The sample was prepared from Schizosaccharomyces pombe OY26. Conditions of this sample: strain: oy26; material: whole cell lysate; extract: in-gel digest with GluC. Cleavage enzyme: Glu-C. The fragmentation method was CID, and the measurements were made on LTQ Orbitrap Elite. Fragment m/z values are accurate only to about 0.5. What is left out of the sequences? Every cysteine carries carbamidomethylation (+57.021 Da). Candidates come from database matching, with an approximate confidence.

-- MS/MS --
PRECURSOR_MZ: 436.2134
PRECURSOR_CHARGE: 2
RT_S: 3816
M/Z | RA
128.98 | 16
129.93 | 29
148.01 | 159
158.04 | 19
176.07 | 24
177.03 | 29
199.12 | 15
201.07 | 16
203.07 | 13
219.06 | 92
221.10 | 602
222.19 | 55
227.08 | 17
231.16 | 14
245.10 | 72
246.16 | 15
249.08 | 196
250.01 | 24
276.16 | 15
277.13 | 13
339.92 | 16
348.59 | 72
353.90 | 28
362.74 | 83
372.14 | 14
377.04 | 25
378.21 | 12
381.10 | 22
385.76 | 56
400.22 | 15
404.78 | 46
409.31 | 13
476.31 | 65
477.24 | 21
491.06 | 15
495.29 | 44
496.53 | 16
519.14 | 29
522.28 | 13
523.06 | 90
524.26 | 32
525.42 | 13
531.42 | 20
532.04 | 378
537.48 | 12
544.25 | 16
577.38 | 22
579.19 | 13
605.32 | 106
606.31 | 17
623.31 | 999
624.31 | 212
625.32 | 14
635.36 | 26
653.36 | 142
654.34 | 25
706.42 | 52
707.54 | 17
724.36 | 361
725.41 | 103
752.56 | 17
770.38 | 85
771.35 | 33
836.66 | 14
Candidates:
1. TFKFEAE	99%
Precursor mass error: -0.1 ppm | From protein: Heat shock protein 90 homolog (swo1, P41887) | Taxon: Schizosaccharomyces pombe | Observed mass: 870.412 Da | Order not shown by the fragments: none
Assigned peaks: 148.01 (y1 +E), 219.06 (y2 +A), 495.29 (y4 +FE), 623.31 (y5 +K), 770.38 (y6 +F), 385.76 (y6^2+), 249.08 (b2 +TF), 524.26 (b4 +KF), 653.36 (b5 +E), 724.36 (b6 +A), 362.74 (b6^2+), 605.32 (y5-H2O), 635.36 (b5-H2O), 706.42 (b6-H2O), 221.10 (a2), 525.42 (b4 13C), 624.31 (y5 13C), 654.34 (b5 13C), 707.54 (b6-H2O 13C), 725.41 (b6 13C), 771.35 (y6 13C)